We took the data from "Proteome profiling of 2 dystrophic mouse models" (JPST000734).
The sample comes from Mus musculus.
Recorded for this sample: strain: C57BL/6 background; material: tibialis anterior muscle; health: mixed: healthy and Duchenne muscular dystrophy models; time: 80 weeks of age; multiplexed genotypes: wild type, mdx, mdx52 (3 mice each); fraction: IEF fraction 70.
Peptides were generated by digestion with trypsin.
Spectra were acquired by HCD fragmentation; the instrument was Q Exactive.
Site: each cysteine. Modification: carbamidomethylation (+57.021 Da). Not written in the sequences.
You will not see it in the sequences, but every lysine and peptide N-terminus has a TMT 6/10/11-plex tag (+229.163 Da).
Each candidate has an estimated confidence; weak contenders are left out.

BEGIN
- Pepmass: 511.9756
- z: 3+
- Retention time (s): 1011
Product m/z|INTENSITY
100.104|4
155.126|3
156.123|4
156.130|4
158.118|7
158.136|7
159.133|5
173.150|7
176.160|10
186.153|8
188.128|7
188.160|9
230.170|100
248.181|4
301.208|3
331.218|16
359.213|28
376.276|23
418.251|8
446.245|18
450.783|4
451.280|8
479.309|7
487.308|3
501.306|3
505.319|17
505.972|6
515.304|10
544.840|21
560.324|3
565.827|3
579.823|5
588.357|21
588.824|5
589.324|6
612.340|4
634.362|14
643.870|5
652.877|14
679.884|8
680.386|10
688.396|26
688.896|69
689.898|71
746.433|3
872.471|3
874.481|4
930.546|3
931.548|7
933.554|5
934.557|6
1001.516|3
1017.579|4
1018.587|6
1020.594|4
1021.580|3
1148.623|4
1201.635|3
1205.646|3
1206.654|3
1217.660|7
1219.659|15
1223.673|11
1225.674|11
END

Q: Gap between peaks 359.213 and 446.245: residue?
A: Delta = 87.032; match: serine (S) (residue mass 87.032).

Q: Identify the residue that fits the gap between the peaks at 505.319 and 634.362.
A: The distance between the peaks is 129.043, which fits the residue mass of glutamate (E), 129.043.

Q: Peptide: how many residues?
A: Its length is 7 residues.

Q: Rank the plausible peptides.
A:
1. ESPKEEK - 0.95

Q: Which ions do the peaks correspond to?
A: 376.276 = y1 +K, 505.319 = y2 +E, 634.362 = y3 +E, 544.840 = y5^2 +PK, 588.357 = y6^2 +S, 359.213 = b1 +E, 446.245 = b2 +S, 450.783 = b4^2 +PK, 515.304 = b5^2 +E, 579.823 = b6^2 +E, 487.308 = y2-18, 331.218 = a1, 418.251 = a2, 505.972 = prec-18^3, 230.170 = cleaved tag

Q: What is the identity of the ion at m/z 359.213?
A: m/z 359.213 is b1: the first residue (E), charge 1+.

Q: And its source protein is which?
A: Neurofilament medium polypeptide (Nefm, P08553), residues 644 to 650.

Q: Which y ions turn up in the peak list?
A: y1, y2, y3, y5 and y6.

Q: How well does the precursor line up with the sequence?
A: The m/z should be 511.9746 in theory, so the error is +2.0 ppm.